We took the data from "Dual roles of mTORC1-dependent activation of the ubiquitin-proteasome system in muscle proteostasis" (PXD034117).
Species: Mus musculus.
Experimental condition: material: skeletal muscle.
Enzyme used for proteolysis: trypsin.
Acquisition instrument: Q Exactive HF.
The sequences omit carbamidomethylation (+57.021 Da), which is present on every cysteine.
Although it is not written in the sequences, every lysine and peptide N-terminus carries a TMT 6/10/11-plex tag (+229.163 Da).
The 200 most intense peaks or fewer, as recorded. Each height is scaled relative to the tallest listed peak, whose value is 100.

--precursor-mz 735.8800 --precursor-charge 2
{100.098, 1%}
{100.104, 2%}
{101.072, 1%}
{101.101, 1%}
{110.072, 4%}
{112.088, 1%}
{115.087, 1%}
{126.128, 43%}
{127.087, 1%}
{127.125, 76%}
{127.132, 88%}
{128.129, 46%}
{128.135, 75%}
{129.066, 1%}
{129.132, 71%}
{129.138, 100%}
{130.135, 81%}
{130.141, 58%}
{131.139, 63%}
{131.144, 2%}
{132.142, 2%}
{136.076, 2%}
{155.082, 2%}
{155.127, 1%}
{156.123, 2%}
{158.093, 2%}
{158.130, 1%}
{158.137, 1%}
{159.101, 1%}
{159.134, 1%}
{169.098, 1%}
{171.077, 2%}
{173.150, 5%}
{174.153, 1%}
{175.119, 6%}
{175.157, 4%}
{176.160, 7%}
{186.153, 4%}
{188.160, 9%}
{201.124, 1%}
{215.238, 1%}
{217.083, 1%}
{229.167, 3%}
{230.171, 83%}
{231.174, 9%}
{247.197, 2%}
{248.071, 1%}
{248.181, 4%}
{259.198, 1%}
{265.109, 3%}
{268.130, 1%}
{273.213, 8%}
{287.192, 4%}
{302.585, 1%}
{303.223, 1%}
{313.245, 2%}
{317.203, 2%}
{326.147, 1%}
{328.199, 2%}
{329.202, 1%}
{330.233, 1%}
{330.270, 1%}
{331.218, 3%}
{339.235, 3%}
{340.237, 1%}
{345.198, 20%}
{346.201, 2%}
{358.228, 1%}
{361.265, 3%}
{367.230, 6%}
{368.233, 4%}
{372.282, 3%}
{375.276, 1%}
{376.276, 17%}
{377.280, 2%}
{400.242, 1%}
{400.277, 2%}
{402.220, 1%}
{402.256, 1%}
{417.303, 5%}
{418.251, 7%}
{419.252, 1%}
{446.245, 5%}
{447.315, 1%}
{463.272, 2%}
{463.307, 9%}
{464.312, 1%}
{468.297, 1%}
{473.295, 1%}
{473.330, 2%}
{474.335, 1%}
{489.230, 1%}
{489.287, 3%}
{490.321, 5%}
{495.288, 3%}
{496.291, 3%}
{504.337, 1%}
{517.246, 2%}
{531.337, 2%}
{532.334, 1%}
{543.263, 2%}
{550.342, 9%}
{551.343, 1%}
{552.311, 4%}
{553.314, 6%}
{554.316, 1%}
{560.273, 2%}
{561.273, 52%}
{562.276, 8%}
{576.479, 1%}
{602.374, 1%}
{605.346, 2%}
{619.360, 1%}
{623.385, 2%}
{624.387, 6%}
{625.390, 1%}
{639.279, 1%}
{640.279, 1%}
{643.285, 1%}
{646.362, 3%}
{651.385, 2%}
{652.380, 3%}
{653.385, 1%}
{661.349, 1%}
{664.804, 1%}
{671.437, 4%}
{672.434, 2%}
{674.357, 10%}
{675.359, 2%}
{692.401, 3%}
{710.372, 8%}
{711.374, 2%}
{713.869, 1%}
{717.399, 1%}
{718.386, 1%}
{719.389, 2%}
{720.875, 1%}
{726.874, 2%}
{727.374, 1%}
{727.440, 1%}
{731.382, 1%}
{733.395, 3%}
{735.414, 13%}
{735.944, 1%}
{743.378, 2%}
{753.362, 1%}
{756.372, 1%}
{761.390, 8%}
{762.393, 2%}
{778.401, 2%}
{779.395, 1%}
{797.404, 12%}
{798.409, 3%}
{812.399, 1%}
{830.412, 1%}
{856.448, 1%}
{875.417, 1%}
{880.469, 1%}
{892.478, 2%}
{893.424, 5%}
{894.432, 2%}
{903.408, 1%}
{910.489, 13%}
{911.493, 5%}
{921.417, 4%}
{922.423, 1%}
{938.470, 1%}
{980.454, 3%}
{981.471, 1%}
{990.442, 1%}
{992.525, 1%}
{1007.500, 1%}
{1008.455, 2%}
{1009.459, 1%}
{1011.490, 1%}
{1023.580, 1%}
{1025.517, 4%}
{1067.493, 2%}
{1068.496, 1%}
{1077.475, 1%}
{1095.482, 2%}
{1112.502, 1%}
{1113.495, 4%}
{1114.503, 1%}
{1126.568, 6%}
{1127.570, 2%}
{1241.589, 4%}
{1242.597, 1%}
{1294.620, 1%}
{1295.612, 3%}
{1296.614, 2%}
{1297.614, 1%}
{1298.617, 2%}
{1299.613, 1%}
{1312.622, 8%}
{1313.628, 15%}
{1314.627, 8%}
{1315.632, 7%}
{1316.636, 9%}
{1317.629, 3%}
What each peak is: 376.276 [y1 +K], 463.307 [y2 +S], 550.342 [y3 +S], 710.372 [y4 +C], 797.404 [y5 +S], 910.489 [y6 +L], 1025.517 [y7 +D], 1126.568 [y8 +T], 345.198 [b1 +D], 446.245 [b2 +T], 561.273 [b3 +D], 674.357 [b4 +L], 761.390 [b5 +S], 921.417 [b6 +C], 1008.455 [b7 +S], 1095.482 [b8 +S], 532.334 [y3-H2O], 892.478 [y6-H2O], 1007.500 [y7-H2O], 543.263 [b3-H2O], 743.378 [b5-H2O], 903.408 [b6-H2O], 990.442 [b7-H2O], 1077.475 [b8-H2O], 317.203 [a1], 418.251 [a2], 646.362 [a4], 733.395 [a5], 893.424 [a6], 980.454 [a7], 1067.493 [a8], 726.874 [prec-H2O++], 230.171 [cleaved tag], 126.128 [tag reporter], 127.125 [tag reporter], 127.132 [tag reporter], 128.129 [tag reporter], 128.135 [tag reporter], 129.132 [tag reporter], 129.138 [tag reporter], 130.135 [tag reporter], 130.141 [tag reporter], 131.139 [tag reporter], 131.144 [tag reporter], 132.142 [tag reporter 13C], 231.174 [cleaved tag 13C], 346.201 [b1 13C], 377.280 [y1 13C], 419.252 [a2 13C], 464.312 [y2 13C], 551.343 [y3 13C], 562.276 [b3 13C], 675.359 [b4 13C], 711.374 [y4 13C], 727.374 [prec-H2O++ 13C], 762.393 [b5 13C], 798.409 [y5 13C], 894.432 [a6 13C], 911.493 [y6 13C], 922.423 [b6 13C], 1009.459 [b7 13C], 1068.496 [a8 13C], 1127.570 [y8 13C]
Proposed sequence: DTDLSCSSK, 99%
Formula: C54[13C]8H105N13[15N]2O23S | Calculated mass: 1469.7438 Da | Error: +1.2 ppm | Intensity explained: 77% | Bonds covered: 8 of 8 | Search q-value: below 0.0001 | Protein match: EH domain-binding protein 1-like protein 1 (Ehbp1l1, Q99MS7) | Location: 1385-1393 | Neutral mass: 1469.745 Da